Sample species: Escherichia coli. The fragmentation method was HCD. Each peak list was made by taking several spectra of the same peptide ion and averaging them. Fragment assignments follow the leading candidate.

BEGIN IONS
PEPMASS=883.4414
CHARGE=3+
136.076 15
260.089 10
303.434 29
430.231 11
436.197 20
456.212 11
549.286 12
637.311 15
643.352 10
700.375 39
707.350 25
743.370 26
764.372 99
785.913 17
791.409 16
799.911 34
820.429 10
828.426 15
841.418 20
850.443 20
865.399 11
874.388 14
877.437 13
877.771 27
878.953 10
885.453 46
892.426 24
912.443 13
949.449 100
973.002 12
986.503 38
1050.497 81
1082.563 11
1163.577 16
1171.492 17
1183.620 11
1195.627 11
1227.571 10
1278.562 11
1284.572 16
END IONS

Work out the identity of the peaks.
y3 +NM[+15.9949]R: 436.197
y4 +I: 549.286
y6 +GT: 707.350
y7 +G: 764.372
y8 +Q: 892.426
y9 +G: 949.449
y10 +T: 1050.497
y11 +L: 1163.577
y18^2: 973.002
b3 +GDS: 260.089
b5 +PV: 456.212
b10: 1082.563
b11 +T: 1183.620
b14^2 +TSN: 743.370
b15^2 +L: 799.911
b16^2 +T: 850.443
b17^2 +G: 878.953
y6-64: 643.352
y7-64: 700.375
y8-64: 828.426
y9-64: 885.453
y10-64: 986.503
b15-17^2: 791.409
b16-18^2: 841.418
precursor-18^3: 877.437
precursor-17^3: 877.771

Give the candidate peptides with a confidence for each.
GDSPVTFHKLTTSNLTGQGGTINM[+15.9949]R (0.99)

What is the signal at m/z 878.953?
The identity of the m/z 878.953 peak is b17^2: the first 17 residues (GDSPVTFHKLTTSNLTG), charge 2+.

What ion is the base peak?
At m/z 949.449 the ion is y9, which denotes the last 9 residues (GQGGTINMR), charge 1+.

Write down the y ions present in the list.
y3, y4, y6, y7, y8, y9, y10, y11 and y18.

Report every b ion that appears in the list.
b3, b5, b10, b11, b14, b15, b16 and b17.